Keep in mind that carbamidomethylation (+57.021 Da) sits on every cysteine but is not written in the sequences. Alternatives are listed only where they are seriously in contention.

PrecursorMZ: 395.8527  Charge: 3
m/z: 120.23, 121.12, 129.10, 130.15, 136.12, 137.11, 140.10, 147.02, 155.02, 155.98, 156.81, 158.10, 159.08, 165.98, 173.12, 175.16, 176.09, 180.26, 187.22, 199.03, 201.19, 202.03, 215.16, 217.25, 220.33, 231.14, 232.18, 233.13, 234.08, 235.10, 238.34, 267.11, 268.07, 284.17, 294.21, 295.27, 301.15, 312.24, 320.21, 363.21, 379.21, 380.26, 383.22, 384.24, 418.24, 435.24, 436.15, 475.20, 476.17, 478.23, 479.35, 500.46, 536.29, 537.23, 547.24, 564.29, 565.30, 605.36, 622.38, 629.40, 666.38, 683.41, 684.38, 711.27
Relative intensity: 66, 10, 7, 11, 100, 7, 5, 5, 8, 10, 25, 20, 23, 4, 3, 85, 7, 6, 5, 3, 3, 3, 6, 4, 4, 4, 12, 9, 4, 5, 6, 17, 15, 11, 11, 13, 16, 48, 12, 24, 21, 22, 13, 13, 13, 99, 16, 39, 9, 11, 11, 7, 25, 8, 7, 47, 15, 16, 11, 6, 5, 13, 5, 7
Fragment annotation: F immonium (120.23), a1 (129.10), Y immonium (136.12), y2^2 (156.81), y1-NH3 (158.10), y1 (175.16), y2-H2O (294.21), y2 (312.24), b2 (320.21), b3-NH3 (418.24), b3 (435.24), b3 13C (436.15), y3 (475.20), y3 13C (476.17), b4-NH3 (547.24), b4 (564.29), b4 13C (565.30), y4-NH3 (605.36), y4 (622.38), b5 (711.27)
Likeliest peptide: RYDEFYHR (0.99)
Modifications: none
Mass error: -0.0 ppm
Share of listed intensity explained: 61%
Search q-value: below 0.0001
Order not shown by the fragments: R1-Y2

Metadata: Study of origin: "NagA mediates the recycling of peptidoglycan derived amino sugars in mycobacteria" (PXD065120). Sample from Mycolicibacterium smegmatis. Conditions of this sample: material: whole cells; medium: Middlebrook 7H9; time: mid-exponential phase (OD600 0.8); genotype: wild type. The sample was digested using trypsin. What were the spectra measured on? Orbitrap Fusion. Fragment m/z values are accurate only to about 0.5.